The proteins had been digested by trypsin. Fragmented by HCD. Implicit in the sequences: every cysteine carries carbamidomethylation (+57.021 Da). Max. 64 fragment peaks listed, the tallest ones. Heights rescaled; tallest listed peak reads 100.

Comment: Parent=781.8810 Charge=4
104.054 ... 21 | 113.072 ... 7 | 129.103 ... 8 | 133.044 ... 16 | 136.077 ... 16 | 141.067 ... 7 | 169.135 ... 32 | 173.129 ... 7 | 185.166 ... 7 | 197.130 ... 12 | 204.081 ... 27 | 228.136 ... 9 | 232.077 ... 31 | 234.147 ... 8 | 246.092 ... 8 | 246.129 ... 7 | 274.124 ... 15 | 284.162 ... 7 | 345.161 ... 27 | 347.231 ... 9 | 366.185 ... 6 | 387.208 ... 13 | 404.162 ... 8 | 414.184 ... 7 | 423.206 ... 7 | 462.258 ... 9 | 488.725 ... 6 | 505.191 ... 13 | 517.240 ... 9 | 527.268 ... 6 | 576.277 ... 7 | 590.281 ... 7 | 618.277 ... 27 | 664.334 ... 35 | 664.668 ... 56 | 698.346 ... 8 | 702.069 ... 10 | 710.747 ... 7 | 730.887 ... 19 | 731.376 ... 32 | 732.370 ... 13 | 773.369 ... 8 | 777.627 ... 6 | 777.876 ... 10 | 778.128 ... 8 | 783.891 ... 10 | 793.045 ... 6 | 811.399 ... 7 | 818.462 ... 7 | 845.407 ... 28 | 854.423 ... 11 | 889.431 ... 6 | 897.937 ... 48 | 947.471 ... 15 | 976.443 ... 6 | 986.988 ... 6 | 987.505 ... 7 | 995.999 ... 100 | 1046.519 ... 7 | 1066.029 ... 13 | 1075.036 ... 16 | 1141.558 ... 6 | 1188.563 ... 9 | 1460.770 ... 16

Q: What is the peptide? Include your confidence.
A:
#1 CALCLINMGTPVSSCPGGTKSDEKVDLSK [firm]

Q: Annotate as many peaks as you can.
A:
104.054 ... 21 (immonium M) | 113.072 ... 7 (unassigned) | 129.103 ... 8 (y1-H2O) | 133.044 ... 16 (a1) | 136.077 ... 16 (unassigned) | 141.067 ... 7 (unassigned) | 169.135 ... 32 (int(PV-CO)) | 173.129 ... 7 (unassigned) | 185.166 ... 7 (unassigned) | 197.130 ... 12 (int(PV)) | 204.081 ... 27 (a2) | 228.136 ... 9 (int(IN)) | 232.077 ... 31 (b2) | 234.147 ... 8 (y2) | 246.092 ... 8 (int(NM)) | 246.129 ... 7 (int(LC-CO)) | 274.124 ... 15 (int(LC)) | 284.162 ... 7 (int(PVS)) | 345.161 ... 27 (b3) | 347.231 ... 9 (y3) | 366.185 ... 6 (unassigned) | 387.208 ... 13 (int(LCL)) | 404.162 ... 8 (int(NMGT)) | 414.184 ... 7 (unassigned) | 423.206 ... 7 (unassigned) | 462.258 ... 9 (y4) | 488.725 ... 6 (unassigned) | 505.191 ... 13 (b4) | 517.240 ... 9 (unassigned) | 527.268 ... 6 (unassigned) | 576.277 ... 7 (unassigned) | 590.281 ... 7 (a5) | 618.277 ... 27 (b5) | 664.334 ... 35 (y19+++) | 664.668 ... 56 (y19+++ isotope) | 698.346 ... 8 (unassigned) | 702.069 ... 10 (unassigned) | 710.747 ... 7 (unassigned) | 730.887 ... 19 (y14++) | 731.376 ... 32 (unassigned) | 732.370 ... 13 (unassigned) | 773.369 ... 8 (unassigned) | 777.627 ... 6 (p-NH3++++) | 777.876 ... 10 (p-NH3++++ isotope) | 778.128 ... 8 (p-NH3++++ 2nd isotope) | 783.891 ... 10 (unassigned) | 793.045 ... 6 (unassigned) | 811.399 ... 7 (unassigned) | 818.462 ... 7 (y7) | 845.407 ... 28 (b7) | 854.423 ... 11 (y16++) | 889.431 ... 6 (y17-NH3++) | 897.937 ... 48 (y17++) | 947.471 ... 15 (y18++) | 976.443 ... 6 (b8) | 986.988 ... 6 (y19-H2O++) | 987.505 ... 7 (unassigned) | 995.999 ... 100 (y19++) | 1046.519 ... 7 (y20++) | 1066.029 ... 13 (y21-H2O++) | 1075.036 ... 16 (y21++) | 1141.558 ... 6 (unassigned) | 1188.563 ... 9 (y23-H2O++) | 1460.770 ... 16 (y14)

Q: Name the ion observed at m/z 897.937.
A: You are looking at y17++ at m/z 897.937, which corresponds to the last 17 residues (SSCPGGTKSDEKVDLSK), charge 2+.